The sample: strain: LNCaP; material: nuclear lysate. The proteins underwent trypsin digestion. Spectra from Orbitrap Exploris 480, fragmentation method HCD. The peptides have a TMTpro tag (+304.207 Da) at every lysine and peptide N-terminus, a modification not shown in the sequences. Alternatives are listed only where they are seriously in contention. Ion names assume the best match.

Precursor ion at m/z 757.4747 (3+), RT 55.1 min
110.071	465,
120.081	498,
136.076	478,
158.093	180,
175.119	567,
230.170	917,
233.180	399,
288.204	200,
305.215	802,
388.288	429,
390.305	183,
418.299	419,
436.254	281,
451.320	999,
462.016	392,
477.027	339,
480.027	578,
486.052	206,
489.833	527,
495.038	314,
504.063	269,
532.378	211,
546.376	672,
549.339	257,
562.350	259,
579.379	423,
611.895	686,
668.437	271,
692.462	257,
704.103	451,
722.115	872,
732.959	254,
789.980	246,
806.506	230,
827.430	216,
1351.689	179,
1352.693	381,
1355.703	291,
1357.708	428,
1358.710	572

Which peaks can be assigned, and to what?
451.320 y1; 579.379 y2; 692.462 y3; 806.506 y4; 418.299 b1; 489.833 b4++; 546.376 b5++; 611.895 b6++; 668.437 b7++; 732.959 b8++; 789.980 b9++; 562.350 y2-NH3; 390.305 a1; 305.215 whole tag

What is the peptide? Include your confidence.
LKGALMLENLQK
Reliability: 0.99
Runners-up: none

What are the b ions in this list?
b1, b4, b5, b6, b7, b8 and b9.

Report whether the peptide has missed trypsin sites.
The number of missed sites is 1: after K2.